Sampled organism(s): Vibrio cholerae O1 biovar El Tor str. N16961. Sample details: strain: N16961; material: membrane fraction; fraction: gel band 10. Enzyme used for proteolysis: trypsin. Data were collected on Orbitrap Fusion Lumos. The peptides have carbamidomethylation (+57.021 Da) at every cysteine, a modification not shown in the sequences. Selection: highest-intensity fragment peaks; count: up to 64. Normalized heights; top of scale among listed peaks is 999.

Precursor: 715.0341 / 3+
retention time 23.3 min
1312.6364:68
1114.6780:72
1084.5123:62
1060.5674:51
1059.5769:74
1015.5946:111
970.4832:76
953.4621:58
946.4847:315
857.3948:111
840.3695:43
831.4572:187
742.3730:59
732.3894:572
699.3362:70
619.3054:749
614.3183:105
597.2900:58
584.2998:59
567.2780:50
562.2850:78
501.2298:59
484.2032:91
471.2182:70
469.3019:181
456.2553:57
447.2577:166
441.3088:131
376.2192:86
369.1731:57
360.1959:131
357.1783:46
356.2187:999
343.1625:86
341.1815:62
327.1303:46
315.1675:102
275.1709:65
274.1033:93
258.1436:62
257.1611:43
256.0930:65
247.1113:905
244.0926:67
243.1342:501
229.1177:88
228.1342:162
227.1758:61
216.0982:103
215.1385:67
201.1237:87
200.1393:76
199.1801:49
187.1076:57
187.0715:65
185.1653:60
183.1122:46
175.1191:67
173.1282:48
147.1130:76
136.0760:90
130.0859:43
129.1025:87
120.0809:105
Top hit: ADSLNLQDLNLDVIGDATQK
Probability: 0.35
Could also be: ADSLNLQDLNLDVLGDATQK (prob. 0.30); ADSLNLQDLNIDVLGDATQK (prob. 0.30)
Precursor neutral mass: 2142.080 Da
Identified fragments under the best match: 129.1025 [y1-H2O]; 130.0859 [y1-NH3]; 147.1130 [y1]; 173.1282 [int SL-CO]; 183.1122 [int SL-H2O]; 187.0715 [b2]; 200.1393 [int LN-CO]; 201.1237 [int SL]; 216.0982 [int QD-CO]; 228.1342 [int LN]; 229.1177 [int DL]; 244.0926 [int QD]; 256.0930 [b3-H2O]; 257.1611 [y2-H2O]; 258.1436 [y2-NH3]; 274.1033 [b3]; 275.1709 [y2]; 315.1675 [int SLN]; 343.1625 [int DLN]; 357.1783 [int LQD]; 369.1731 [b4-H2O]; 376.2192 [y3]; 447.2577 [y4]; 471.2182 [int NLQD]; 484.2032 [b5-NH3]; 501.2298 [b5]; 562.2850 [y5]; 597.2900 [b6-NH3]; 614.3183 [b6]; 619.3054 [y6]; 732.3894 [y7]; 742.3730 [b7]; 831.4572 [y8]; 840.3695 [b8-NH3]; 857.3948 [b8]; 946.4847 [y9]; 953.4621 [b9-NH3]; 970.4832 [b9]; 1059.5769 [y10]; 1312.6364 [b12]